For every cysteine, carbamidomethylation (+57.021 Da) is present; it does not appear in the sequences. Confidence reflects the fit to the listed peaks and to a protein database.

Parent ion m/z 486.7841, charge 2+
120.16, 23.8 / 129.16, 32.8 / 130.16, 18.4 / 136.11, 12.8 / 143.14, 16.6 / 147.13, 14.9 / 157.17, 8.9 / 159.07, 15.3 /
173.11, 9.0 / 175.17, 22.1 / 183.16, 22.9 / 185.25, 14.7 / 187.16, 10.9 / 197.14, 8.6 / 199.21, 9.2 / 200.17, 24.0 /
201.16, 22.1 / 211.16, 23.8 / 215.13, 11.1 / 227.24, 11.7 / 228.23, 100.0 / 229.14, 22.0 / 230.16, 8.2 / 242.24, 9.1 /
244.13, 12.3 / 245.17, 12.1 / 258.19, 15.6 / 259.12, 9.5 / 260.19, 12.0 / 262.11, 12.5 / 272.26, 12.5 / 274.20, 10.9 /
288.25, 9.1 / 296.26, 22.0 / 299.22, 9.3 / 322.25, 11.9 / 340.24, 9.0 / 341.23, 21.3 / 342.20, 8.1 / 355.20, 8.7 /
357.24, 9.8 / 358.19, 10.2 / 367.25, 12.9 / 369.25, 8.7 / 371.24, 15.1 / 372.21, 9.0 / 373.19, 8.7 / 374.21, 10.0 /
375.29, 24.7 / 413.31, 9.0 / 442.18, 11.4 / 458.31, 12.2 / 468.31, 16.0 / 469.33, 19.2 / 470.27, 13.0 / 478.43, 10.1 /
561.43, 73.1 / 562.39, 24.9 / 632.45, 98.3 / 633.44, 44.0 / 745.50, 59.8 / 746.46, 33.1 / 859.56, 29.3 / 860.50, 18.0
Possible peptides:
  LNIAWLSR | 99%
PTMs: none | Intensity explained: 51% | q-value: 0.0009 | Protein: Aminopeptidase (A0A913YH94) | Species: Exaiptasia diaphana
Peaks accounted for:
175.17  y(1)
262.11  y(2)
375.29  y(3)
561.43  y(4)
632.45  y(5)
745.50  y(6)
859.56  y(7)
228.23  b(2)
341.23  b(3)
157.17  y(1)-H2O
211.16  b(2)-NH3
200.17  a(2)
159.07  imm(W)
562.39  y(4) isotope
633.44  y(5) isotope
746.46  y(6) isotope
860.50  y(7) isotope

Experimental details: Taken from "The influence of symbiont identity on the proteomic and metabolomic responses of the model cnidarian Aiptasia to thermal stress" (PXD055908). Species: Exaiptasia diaphana. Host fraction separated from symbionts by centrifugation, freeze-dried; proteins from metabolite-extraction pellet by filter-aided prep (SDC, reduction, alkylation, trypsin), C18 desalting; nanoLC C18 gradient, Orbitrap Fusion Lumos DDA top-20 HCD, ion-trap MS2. Sample details: material: host tissue fraction (symbionts removed). The protease here was trypsin. The measurements used Orbitrap Fusion Lumos as the mass spectrometer and HCD for fragmentation. Fragment masses are of low resolution, good to about 0.5 m/z.